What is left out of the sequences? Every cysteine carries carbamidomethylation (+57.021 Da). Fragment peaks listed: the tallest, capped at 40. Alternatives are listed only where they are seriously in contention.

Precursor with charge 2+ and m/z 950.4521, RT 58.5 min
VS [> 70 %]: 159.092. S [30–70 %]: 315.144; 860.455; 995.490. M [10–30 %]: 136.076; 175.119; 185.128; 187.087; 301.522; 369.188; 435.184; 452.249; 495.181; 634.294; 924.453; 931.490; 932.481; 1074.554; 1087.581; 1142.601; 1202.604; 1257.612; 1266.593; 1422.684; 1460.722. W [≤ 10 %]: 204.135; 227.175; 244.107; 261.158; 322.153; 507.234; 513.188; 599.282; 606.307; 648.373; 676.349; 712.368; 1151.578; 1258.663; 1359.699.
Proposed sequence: AGWYGVDGVAPDLM[Oxidation]TFGK (prob. 0.99)
Formula: C87H126N20O26S; Calculated monoisotopic mass: 1898.8873 Da; Precursor error: +1.2 ppm; Share of listed intensity explained: 65%; Bonds covered: 10 of 17; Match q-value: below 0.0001; Residues the ladder does not order: A1-W3, G5-V6, G8-V9, P11-D12, T15-F16, G17-K18
Annotation:
204.135  y2
452.249  y4
599.282  y5
712.368  y6
924.453  y8
995.490  y9
1151.578  y11
1266.593  y12
1422.684  y14
315.144  b3
634.294  b6
648.373  y6-CH4SO
860.455  y8-CH4SO
931.490  y9-CH4SO
1087.581  y11-CH4SO
1202.604  y12-CH4SO
606.307  a6
244.107  internal GW
435.184  internal YGVD
136.076  Imm-Y
159.092  Imm-W

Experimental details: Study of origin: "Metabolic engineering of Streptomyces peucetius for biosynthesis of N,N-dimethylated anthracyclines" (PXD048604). Taxonomy: Streptomyces peucetius subsp. caesius. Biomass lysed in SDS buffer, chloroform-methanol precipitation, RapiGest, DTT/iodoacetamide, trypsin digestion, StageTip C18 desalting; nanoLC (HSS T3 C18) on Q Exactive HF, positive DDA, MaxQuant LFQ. The protease here was trypsin. Acquired on Q Exactive HF with HCD.